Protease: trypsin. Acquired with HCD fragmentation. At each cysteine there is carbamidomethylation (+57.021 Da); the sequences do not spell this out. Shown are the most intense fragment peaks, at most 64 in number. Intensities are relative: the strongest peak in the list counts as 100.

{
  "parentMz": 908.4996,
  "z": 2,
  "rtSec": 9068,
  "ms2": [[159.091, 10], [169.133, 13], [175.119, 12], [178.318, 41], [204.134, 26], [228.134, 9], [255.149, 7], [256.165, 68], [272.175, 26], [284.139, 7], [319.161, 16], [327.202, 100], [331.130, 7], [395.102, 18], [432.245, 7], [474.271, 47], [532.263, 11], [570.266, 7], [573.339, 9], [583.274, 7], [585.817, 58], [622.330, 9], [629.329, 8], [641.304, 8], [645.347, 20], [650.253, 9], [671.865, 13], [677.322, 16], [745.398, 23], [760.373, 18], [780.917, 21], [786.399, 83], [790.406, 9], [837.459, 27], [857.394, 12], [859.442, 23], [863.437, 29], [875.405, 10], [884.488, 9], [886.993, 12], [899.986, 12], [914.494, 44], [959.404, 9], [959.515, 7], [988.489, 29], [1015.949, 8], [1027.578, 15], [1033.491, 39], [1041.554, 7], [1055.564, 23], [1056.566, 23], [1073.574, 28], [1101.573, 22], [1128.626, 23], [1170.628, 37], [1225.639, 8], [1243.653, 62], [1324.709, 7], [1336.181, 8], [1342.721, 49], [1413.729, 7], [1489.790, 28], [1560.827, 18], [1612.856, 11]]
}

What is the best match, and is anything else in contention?
[Carbamyl]-VLAFVDTIKPEQIDGK
Confidence: 85%

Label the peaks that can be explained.
y2+ (204.134); b2+ (256.165); y3+ (319.161); b3+ (327.202); y4+ (432.245); b4+ (474.271); b5+ (573.339); int PEQID (583.274); y11++ (622.330); y12++ (671.865); y13++ (745.398); y14++ (780.917); y7+ (786.399); y15++ (837.459); b8-H2O+ (884.488); precursor-NH3++ (899.986); y8+ (914.494); y9+ (1027.578); y10+ (1128.626); y11-H2O+ (1225.639); y11+ (1243.653); y12-H2O+ (1324.709); y12+ (1342.721); y13+ (1489.790); y14+ (1560.827); b14+ (1612.856)

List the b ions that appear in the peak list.
b2, b3, b4, b5 and b14.

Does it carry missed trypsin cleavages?
No missed sites.

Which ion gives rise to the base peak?
The annotation at m/z 327.202 is b3+, which stands for the first 3 residues (VLA), charge 1+.